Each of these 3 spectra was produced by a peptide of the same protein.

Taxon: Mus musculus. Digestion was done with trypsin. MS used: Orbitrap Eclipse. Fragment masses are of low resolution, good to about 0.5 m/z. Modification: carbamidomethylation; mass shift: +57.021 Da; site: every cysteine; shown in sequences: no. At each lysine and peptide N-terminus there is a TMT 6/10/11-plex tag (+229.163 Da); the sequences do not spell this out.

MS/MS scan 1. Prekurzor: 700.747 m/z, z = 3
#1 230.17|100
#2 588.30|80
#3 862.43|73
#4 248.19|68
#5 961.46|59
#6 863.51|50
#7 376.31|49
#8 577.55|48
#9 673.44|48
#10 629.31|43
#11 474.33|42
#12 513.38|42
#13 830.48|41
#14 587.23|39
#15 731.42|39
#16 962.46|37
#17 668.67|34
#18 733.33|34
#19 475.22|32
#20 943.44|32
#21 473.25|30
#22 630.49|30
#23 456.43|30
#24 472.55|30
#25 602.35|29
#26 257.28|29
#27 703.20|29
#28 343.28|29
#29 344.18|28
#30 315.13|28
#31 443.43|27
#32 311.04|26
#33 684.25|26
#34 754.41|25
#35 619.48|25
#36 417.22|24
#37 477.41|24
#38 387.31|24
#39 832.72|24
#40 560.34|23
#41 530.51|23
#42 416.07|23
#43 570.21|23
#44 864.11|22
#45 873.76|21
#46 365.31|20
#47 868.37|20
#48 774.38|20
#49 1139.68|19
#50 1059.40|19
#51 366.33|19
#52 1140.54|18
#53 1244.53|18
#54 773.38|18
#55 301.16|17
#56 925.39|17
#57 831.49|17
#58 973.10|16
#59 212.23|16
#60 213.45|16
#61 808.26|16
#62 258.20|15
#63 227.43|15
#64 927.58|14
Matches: {"LLYNEVPVLGPYHK": "99%"}
Peak identities: {"y2 2+": 257.28, "a1": 315.13, "b1": 343.28, "y1": 376.31, "y4 2+": 387.31, "b2": 456.43, "y2": 513.38, "y8 2+ or b8-H2O 2+": 570.21, "b3": 619.48, "y10 2+": 684.25, "b4": 733.33, "y4": 773.38, "y5": 830.48, "y5 isotope": 831.49, "b5": 862.43, "b5 isotope": 863.51, "y6": 943.44, "b6": 961.46, "b6 isotope": 962.46, "y8": 1139.68}

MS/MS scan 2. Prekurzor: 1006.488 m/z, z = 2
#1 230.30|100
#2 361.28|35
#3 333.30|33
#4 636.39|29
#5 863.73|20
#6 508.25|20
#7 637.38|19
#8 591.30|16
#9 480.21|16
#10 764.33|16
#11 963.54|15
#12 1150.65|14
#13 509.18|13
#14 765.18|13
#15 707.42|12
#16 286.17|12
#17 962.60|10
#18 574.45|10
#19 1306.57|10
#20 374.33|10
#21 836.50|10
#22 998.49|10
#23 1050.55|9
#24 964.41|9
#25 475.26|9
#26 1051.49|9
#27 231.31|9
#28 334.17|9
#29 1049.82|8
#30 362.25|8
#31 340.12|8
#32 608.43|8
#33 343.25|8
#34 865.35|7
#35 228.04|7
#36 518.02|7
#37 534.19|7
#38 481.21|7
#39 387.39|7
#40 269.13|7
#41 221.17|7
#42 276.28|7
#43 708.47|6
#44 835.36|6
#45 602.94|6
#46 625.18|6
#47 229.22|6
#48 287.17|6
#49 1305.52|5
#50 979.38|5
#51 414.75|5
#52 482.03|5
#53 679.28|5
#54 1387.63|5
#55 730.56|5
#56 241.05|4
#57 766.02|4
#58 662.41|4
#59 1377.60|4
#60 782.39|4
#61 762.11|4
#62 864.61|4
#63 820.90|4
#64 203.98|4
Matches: {"MFQAGVVSWGEGCAQR": "99%"}
Peak identities: {"y2-NH3": 286.17, "a1": 333.30, "b1": 361.28, "b1 isotope": 362.25, "y3": 374.33, "a2": 480.21, "b2": 508.25, "y4": 534.19, "y5": 591.30, "a3": 608.43, "b3": 636.39, "b4": 707.42, "b4 isotope": 708.47, "b5": 764.33, "b6": 863.73, "b6 isotope": 864.61, "b7": 962.60, "y8": 963.54, "y8 isotope": 964.41, "b8": 1049.82, "y9": 1050.55, "y12": 1305.52}

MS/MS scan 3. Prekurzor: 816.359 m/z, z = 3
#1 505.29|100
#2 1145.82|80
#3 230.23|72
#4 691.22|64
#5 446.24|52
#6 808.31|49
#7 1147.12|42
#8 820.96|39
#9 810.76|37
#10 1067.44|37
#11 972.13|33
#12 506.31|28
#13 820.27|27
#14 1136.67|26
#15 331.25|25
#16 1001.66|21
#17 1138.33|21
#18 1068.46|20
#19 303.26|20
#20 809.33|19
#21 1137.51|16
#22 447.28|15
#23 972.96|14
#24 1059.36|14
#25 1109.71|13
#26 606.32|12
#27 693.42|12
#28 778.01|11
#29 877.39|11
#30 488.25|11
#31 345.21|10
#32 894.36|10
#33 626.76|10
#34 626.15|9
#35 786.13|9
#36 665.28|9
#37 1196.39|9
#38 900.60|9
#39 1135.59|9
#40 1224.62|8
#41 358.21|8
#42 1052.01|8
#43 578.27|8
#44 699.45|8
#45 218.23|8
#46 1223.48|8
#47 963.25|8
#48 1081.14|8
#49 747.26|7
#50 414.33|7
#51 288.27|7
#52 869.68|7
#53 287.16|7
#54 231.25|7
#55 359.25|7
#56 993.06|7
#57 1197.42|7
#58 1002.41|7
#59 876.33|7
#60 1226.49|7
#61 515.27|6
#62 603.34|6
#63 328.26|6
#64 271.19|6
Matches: {"TDCSDGSDEKNCDCGLR": "99%"}
Peak identities: {"y2-NH3": 271.19, "y2": 288.27, "a1": 303.26, "y3-NH3": 328.26, "b1": 331.25, "y3": 345.21, "b2": 446.24, "b2 isotope": 447.28, "y4-NH3": 488.25, "y4": 505.29, "y4 isotope": 506.31, "a3": 578.27, "y5-NH3": 603.34, "b3": 606.32, "y8 2+": 626.76, "y9 2+": 691.22, "b4": 693.42, "b5": 808.31, "b5 isotope": 809.33, "precursor-H2O 3+": 810.76, "y12 2+": 820.27, "y7-H2O": 876.33, "y7-NH3": 877.39, "y7": 894.36, "b13 2+": 972.13, "y15 2+": 1001.66, "b14 2+": 1052.01, "y16 2+": 1059.36, "b8": 1067.44, "b8 isotope": 1068.46, "b9": 1196.39, "b9 isotope": 1197.42}

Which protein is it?
Suppressor of tumorigenicity 14 protein homolog (St14, P56677).

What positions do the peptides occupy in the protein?
LLYNEVPVLGPYHK (126-139), TDCSDGSDEKNCDCGLR (591-607), MFQAGVVSWGEGCAQR (818-833).

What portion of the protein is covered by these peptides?
47/855 residues (5%).